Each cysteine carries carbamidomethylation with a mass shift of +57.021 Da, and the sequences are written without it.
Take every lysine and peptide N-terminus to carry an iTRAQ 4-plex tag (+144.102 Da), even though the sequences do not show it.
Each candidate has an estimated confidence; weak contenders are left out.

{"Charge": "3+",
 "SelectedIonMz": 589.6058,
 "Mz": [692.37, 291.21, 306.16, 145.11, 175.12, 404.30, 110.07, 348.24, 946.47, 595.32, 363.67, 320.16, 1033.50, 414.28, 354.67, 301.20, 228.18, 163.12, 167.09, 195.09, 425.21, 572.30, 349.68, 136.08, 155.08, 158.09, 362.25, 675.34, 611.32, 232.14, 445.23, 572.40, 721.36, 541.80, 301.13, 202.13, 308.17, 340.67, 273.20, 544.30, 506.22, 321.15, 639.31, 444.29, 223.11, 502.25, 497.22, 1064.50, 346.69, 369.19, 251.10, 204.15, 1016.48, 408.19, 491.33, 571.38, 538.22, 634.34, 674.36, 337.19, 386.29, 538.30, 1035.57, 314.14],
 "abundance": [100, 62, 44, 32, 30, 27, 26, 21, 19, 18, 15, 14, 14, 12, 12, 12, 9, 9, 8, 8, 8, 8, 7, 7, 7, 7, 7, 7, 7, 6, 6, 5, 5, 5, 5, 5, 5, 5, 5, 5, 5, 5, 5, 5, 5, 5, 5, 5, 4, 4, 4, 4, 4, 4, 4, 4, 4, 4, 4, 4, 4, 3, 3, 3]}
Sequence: YHGHSM[+15.9949]SDPGISYR
How sure: 99%
Mods: oxidation on M6 | Molecular formula: C73[13C]3H111N22[15N]O24S | Error: -0.5 ppm | Explained intensity: 51% | Source protein: Pyruvate dehydrogenase E1 component subunit alpha, testis-specific form, mitochondrial (Pdha2, P35487) | Residues: 290-303 | Observed mass: 1765.796 Da | Residues the ladder does not order: M6-D8, S12-Y13
Assigned peaks: 110.07 (Imm-H), 136.08 (Imm-Y), 145.11 (whole tag), 155.08 (int(PG)), 158.09 (y1-NH3), 167.09 (int(HG-CO)), 175.12 (y1), 195.09 (int(HG)), 223.11 (int(SY-CO)), 251.10 (int(SY)), 308.17 (b1), 320.16 (b4^2+), 321.15 (y2-NH3), 346.69 (y6^2+), 354.67 (b5-H2O^2+), 363.67 (b5^2+), 408.19 (y3-NH3), 425.21 (y3), 445.23 (b2), 502.25 (b3), 538.22 (b8^2+), 538.30 (y4), 595.32 (y5), 611.32 (a4), 639.31 (b4), 674.36 (y6-H2O), 675.34 (y6-NH3), 692.37 (y6), 1064.50 (y10-CH4SO)

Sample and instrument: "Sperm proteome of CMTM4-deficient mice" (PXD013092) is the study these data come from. In terms of species, the sample is from Mus musculus. Recorded for this sample: material: sperm; itraq mix: Cmtm4 knockout and wild type. Digestion enzyme: trypsin. Acquired on Q Exactive.